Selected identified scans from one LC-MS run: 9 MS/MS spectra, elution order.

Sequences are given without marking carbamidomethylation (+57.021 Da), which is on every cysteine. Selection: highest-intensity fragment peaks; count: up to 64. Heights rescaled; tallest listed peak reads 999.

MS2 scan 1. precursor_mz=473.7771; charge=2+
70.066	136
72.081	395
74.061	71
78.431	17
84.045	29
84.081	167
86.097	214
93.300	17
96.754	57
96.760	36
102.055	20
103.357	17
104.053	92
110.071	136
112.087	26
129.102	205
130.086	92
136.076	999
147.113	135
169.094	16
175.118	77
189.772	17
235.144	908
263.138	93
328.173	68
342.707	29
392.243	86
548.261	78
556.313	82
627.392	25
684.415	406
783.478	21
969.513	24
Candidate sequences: {"YVGNRPIK": "probable"}
Matched intensity: 84%
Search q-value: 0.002
Precursor neutral mass: 945.540 Da
Annotated peaks: 70.066 [immonium P], 72.081 [immonium V], 84.081 [immonium K-17], 86.097 [immonium L/I], 112.087 [immonium R-17], 129.102 [y1-18], 130.086 [y1-17], 136.076 [immonium Y], 147.113 [y1], 235.144 [a2], 263.138 [b2], 328.173 [internal GNR], 342.707 [y6^2], 392.243 [y7^2], 627.392 [y5], 684.415 [y6], 783.478 [y7]

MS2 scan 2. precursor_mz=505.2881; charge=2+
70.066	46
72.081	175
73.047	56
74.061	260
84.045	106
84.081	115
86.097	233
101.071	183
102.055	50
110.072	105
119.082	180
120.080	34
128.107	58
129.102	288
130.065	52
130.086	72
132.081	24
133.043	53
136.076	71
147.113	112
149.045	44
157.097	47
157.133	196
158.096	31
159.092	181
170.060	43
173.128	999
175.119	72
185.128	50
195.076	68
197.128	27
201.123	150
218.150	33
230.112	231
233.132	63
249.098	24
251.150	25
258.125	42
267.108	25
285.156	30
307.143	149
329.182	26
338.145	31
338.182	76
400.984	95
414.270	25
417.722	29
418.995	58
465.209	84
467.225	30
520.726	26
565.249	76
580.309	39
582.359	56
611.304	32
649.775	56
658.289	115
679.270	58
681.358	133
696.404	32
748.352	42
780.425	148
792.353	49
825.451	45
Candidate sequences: {"AIENPAGPLK": "probable"}
Matched intensity: 23%
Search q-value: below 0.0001
Precursor neutral mass: 1008.562 Da
Annotated peaks: 70.066 [immonium P], 84.045 [immonium E-18], 84.081 [immonium K-17], 86.097 [immonium L/I], 102.055 [immonium E], 129.102 [y1-18], 130.086 [y1-17], 147.113 [y1], 157.133 [a2], 185.128 [b2], 414.270 [y4], 582.359 [y6], 696.404 [y7], 825.451 [y8]
Likely interfering peptide: TQVTIEYR, 2+, precursor 505.27. Ions: 175.119 [y1], 230.112 [b2], 329.182 [b3], 338.182 [y2], 467.225 [y3], 580.309 [y4], 681.358 [y5], 780.425 [y6]

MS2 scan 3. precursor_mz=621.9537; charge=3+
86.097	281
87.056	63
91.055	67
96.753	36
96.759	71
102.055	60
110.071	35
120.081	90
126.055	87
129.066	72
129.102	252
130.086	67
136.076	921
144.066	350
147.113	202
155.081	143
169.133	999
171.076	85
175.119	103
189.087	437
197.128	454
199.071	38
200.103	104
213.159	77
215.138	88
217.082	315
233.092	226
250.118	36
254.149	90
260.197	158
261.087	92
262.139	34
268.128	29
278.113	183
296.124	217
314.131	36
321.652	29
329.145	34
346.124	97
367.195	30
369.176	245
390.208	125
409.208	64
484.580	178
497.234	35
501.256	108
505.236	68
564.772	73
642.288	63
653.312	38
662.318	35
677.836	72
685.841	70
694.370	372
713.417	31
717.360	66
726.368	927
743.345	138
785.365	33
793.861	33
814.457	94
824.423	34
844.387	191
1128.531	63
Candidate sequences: {"YNSEEIGNLTTHDSQR": "confident"}
Matched intensity: 28%
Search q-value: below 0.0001
Precursor neutral mass: 1862.839 Da
Annotated peaks: 86.097 [immonium L/I], 87.056 [immonium N], 102.055 [immonium E], 110.071 [immonium H], 136.076 [immonium Y], 175.119 [y1], 250.118 [a2], 261.087 [b2-17], 278.113 [b2], 321.652 [y5^2], 346.124 [internal SEE], 390.208 [y3], 505.236 [y4], 564.772 [y10^2], 642.288 [y5], 685.841 [y12^2], 743.345 [y6], 785.365 [y14-17^2], 793.861 [y14^2], 844.387 [y7], 1128.531 [y10]

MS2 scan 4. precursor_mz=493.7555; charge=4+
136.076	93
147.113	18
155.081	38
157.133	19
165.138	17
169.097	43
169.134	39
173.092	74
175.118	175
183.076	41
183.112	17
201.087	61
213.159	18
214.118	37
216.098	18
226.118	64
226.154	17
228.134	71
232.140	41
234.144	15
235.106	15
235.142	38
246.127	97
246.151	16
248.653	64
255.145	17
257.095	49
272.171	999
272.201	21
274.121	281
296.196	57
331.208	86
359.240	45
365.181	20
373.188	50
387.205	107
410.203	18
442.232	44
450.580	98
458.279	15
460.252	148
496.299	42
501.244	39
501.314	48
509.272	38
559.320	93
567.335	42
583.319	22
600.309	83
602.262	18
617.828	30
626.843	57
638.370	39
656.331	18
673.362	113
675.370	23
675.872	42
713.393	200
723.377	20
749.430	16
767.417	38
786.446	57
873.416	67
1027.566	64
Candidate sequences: {"VNPVTGHEEPYFTPTKR": "probable"}
Matched intensity: 8%
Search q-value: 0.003
Precursor neutral mass: 1970.993 Da
Annotated peaks: 136.076 [immonium Y], 175.118 [y1], 214.118 [b2], 501.314 [y4], 749.430 [y6]
Likely interfering peptide: KPPQFIEAAHIAR, 3+, precursor 493.28. Ions: 226.154 [b2], 359.240 [y3], 496.299 [y4], 567.335 [y5], 638.370 [y6], 767.417 [y7], 1027.566 [y9]

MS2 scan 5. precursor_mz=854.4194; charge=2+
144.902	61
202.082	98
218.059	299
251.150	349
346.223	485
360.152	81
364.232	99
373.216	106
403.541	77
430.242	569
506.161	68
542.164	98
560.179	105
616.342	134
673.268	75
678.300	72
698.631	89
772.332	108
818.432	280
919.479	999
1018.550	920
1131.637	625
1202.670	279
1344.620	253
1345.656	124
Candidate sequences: {"GCSNSAIVTTTSVGPTR": "confident"}
Matched intensity: 74%
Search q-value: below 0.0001
Precursor neutral mass: 1706.824 Da
Annotated peaks: 202.082 [internal SN], 218.059 [b2], 360.152 [internal SNSA], 373.216 [y3], 430.242 [y4], 506.161 [b5], 560.179 [b6-17], 616.342 [y6], 673.268 [b7-17], 772.332 [b8-17], 818.432 [y8], 919.479 [y9], 1018.550 [y10], 1131.637 [y11], 1202.670 [y12]

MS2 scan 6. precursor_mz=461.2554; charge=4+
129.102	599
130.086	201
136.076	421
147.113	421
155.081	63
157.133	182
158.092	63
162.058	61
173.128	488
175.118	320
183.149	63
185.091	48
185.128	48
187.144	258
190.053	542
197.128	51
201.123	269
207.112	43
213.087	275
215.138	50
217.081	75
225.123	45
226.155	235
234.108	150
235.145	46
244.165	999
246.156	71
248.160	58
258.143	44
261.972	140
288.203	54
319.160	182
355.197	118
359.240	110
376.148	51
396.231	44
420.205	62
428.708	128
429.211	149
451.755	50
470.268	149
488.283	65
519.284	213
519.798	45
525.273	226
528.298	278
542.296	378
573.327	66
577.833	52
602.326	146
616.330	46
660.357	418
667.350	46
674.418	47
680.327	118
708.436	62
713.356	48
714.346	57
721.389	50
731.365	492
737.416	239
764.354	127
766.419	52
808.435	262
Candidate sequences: {"SGPKKPLPDYVSISEPK": "probable"}
Matched intensity: 37%
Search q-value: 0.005
Precursor neutral mass: 1840.992 Da
Annotated peaks: 129.102 [y1-18], 130.086 [y1-17], 136.076 [immonium Y], 147.113 [y1], 226.155 [y2-18], 244.165 [y2], 355.197 [y3-18], 376.148 [internal PDY], 451.755 [b9-18^2], 542.296 [b10^2], 573.327 [y5], 660.357 [y6], 708.436 [b7]

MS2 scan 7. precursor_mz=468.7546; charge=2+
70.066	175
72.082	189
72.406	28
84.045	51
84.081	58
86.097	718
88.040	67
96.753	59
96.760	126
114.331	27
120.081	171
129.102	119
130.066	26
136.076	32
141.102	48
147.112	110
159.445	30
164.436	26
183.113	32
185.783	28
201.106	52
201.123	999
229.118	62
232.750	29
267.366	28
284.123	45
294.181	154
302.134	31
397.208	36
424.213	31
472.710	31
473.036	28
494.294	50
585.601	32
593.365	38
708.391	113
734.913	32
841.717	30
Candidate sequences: {"DLDVSIFK": "confident"}
Matched intensity: 74%
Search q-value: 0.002
Precursor neutral mass: 935.495 Da
Annotated peaks: 72.082 [immonium V], 84.081 [immonium K-17], 86.097 [immonium L/I], 88.040 [a1], 120.081 [immonium F], 129.102 [y1-18], 147.112 [y1], 201.123 [a2], 229.118 [b2], 284.123 [internal DVS-18], 294.181 [y2], 302.134 [internal DVS], 494.294 [y4], 593.365 [y5], 708.391 [y6]

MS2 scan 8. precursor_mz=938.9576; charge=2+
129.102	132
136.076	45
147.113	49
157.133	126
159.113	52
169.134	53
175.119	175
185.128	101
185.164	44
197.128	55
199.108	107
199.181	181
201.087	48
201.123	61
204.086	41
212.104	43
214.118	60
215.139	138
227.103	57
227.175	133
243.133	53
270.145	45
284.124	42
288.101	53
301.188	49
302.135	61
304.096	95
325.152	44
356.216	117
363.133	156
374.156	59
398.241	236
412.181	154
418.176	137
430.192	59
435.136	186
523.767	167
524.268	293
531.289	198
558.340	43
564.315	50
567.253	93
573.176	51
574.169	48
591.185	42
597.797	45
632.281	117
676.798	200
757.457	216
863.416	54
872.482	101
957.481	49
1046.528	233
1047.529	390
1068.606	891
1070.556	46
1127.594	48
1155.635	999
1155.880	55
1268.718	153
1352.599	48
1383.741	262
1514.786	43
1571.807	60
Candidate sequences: {"SSMGMDISPVDLINIER": "confident"}
Matched intensity: 52%
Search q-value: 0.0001
Precursor neutral mass: 1875.901 Da
Annotated peaks: 169.134 [internal PV-28], 175.119 [y1], 197.128 [internal PV], 199.181 [internal LI-28], 201.123 [internal IS], 215.139 [internal IE-28], 227.175 [internal LI], 243.133 [internal IE], 288.101 [b3-18], 304.096 [internal GMD], 363.133 [b4], 435.136 [internal MGMD], 531.289 [y4], 591.185 [b6-18], 757.457 [y6], 872.482 [y7], 1068.606 [y9], 1155.635 [y10], 1268.718 [y11], 1383.741 [y12], 1514.786 [y13], 1571.807 [y14]

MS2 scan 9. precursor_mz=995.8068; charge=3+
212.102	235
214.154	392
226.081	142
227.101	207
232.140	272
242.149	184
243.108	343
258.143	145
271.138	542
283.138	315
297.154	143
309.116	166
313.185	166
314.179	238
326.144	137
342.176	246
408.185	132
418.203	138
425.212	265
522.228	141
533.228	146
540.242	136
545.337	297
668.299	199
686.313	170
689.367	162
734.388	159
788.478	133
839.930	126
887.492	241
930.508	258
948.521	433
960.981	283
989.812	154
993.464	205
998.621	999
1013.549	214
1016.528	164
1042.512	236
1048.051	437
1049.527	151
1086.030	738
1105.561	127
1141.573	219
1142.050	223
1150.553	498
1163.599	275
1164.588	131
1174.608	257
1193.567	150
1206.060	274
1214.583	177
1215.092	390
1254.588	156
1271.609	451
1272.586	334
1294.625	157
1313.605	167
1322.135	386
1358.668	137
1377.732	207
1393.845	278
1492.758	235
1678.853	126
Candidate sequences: {"VGNATDQESYNQSVDTLFENLDRLEK": "confident"}
Matched intensity: 43%
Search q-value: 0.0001
Precursor neutral mass: 2984.399 Da
Annotated peaks: 243.108 [internal GNA], 258.143 [y2-18], 271.138 [b3], 314.179 [a4], 342.176 [b4], 425.212 [b5-18], 540.242 [b6-18], 545.337 [y4], 668.299 [b7-18], 686.313 [b7], 689.367 [y11^2], 839.930 [y14^2], 887.492 [y7], 960.981 [y16^2], 1016.528 [y8], 1042.512 [y17^2], 1086.030 [y18^2], 1150.553 [y19^2], 1163.599 [y9], 1206.060 [y20-17^2], 1214.583 [y20^2], 1215.092 [y20^2 iso1], 1313.605 [y22-18^2], 1377.732 [y11], 1492.758 [y12], 1678.853 [y14]

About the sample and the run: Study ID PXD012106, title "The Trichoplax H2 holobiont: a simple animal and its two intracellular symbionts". The material is from Trichoplax sp. H2. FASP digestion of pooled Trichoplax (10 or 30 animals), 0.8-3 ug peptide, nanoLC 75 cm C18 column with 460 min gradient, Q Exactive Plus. The sample: material: whole animals. Digestion: trypsin. Method used for fragmentation: HCD.